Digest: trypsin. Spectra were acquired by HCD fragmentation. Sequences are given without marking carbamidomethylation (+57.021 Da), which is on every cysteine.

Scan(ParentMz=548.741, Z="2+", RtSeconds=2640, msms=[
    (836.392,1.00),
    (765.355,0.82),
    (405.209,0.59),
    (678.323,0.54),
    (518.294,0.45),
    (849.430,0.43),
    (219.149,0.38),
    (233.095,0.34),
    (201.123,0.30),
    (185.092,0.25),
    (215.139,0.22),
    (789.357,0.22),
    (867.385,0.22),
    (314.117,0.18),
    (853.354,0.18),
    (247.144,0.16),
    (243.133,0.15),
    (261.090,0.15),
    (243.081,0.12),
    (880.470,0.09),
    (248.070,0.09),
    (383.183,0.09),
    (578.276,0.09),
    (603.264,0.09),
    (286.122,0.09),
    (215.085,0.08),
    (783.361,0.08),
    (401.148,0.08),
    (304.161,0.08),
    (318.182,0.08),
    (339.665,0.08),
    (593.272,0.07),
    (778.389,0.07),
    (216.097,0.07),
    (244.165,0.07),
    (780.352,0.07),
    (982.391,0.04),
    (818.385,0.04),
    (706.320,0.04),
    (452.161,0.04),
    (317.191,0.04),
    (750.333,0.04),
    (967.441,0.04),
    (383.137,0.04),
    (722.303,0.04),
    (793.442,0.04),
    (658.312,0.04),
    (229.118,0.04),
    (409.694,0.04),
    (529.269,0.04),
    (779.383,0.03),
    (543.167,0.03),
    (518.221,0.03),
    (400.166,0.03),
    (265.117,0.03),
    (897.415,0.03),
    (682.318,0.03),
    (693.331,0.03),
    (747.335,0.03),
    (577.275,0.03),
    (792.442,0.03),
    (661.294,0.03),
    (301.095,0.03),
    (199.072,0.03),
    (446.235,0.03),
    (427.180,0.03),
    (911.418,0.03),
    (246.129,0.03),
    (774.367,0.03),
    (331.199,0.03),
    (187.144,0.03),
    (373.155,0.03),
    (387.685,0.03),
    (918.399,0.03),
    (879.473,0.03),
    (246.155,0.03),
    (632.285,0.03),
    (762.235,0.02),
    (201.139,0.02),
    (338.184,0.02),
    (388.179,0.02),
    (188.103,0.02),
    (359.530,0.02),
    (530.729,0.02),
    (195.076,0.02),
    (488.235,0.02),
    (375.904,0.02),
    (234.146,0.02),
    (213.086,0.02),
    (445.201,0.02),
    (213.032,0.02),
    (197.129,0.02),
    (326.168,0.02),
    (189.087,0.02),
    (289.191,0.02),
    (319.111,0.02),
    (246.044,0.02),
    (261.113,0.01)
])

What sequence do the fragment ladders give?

Precursor m/z 548.741, charge 2+, neutral mass 1095.467 Da.

Series: y; read from: C-terminus; start: water plus a proton (19.018):
y2 304.161: +285.143 = maybe E + R, or V + W; order not shown
y3 405.209: +101.048 = T
y4 518.294: +113.085 = L/I
y5 678.323: +160.029 = C(+57.02)
y6 765.355: +87.032 = S
y7 836.392: +71.037 = A
y8 967.441: +131.049 = M
Delta (MH+ - last y): 129.03 = E

Result: EMASCLT<285.143>, incomplete where a mass is shown. Mass does not tell L from I, so L stands for either.

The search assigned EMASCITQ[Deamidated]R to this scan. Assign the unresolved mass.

285.143 = Q[Deamidated]R (calculated 285.144)
Calculated mass 1095.469 Da; observed 1095.467 Da.

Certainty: 0.99
Annotation: 187.14 = int(IT-CO), 197.13 = int(IT-H2O), 215.14 = int(IT), 233.10 = a2+, 243.08 = b2-H2O+, 248.07 = int(SC), 261.09 = b2+, 304.16 = y2+, 314.12 = b3-H2O+, 339.67 = y5++, 383.18 = y6++, 388.18 = y3-NH3+, 401.15 = b4-H2O+, 405.21 = y3+, 409.69 = y7-H2O++, 518.29 = y4+, 661.29 = y5-NH3+, 678.32 = y5+, 765.36 = y6+, 818.39 = y7-H2O+, 836.39 = y7+, 967.44 = y8+